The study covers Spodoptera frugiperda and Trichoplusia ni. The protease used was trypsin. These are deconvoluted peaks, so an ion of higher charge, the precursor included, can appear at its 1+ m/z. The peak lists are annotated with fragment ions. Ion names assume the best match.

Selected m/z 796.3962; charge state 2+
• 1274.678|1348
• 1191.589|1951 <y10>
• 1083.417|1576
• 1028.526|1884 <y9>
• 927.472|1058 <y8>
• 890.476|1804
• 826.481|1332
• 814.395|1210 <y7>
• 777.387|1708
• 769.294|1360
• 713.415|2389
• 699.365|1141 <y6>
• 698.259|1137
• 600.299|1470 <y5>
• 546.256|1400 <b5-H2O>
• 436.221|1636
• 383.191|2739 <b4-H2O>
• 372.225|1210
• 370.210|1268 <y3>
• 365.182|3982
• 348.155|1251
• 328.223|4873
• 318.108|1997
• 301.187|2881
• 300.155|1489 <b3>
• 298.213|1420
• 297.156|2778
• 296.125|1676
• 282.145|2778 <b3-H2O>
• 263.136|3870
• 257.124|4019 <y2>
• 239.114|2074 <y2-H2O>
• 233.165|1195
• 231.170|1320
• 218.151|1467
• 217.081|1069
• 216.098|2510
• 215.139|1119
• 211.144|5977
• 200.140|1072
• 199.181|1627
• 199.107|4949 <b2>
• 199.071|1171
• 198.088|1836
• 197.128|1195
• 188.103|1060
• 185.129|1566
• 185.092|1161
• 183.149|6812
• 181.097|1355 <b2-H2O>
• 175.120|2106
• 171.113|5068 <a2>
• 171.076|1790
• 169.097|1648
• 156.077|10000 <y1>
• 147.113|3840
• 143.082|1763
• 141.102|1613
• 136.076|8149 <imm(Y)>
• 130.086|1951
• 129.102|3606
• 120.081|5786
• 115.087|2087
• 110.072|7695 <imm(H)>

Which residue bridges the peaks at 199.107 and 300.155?
It works out to 101.048, which fits threonine (T) (residue mass 101.048).

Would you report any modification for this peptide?
No, none to report.

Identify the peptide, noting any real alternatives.
TPTTYTLDVTELTH (prob. 99%)